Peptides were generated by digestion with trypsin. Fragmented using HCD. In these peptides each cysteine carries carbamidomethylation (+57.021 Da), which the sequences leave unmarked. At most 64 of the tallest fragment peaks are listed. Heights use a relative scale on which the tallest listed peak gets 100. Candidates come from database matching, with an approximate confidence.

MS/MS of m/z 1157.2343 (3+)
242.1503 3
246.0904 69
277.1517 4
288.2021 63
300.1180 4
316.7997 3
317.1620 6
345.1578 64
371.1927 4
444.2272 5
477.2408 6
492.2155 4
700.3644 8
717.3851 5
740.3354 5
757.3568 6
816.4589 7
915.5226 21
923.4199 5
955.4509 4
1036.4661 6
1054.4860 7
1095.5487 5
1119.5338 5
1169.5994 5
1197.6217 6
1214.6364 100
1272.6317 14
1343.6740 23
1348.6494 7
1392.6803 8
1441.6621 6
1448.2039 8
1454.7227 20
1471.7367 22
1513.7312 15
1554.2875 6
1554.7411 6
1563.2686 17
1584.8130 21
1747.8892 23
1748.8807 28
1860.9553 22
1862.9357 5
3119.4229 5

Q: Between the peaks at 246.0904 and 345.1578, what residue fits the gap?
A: Spacing 99.0674 -> valine (V), residue mass 99.0684.

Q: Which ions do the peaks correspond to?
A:
y2 +LR 288.20
y6 717.39
y7 +V 816.46
y8 +V 915.52
y11 +PSD 1214.64
y12 +E 1343.67
y13 +Q 1471.74
y14 +I 1584.81
y15 +Y 1747.89
y16 +I 1860.96
y24^2 1392.68
y26^2 +NQ 1513.73
y27^2 +V 1563.27
b2 +NM 246.09
b3 +V 345.16
b4 +V 444.23
b7 +NQA 757.36
y6-NH3 700.36
y11-NH3 1197.62
y13-NH3 1454.72
y23-NH3^2 1348.65
y25-NH3^2 1448.20
y27-NH3^2 1554.74
b7-NH3 740.34
b19-H2O^2 1119.53
a3 317.16
IQ internal 242.15
IY internal 277.15
PSD internal 300.12
IQE internal 371.19
y15+i 1748.88

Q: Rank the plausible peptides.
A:
1. NMVVNQAQ[Deamidated]SCPEHIIYIQEPSDVVNSLDLR [very likely, 85%]
2. NMVVNQAQSCPEHIIYIQEPSDVVNSLDLR picked at isotope +1 [long shot, 5%]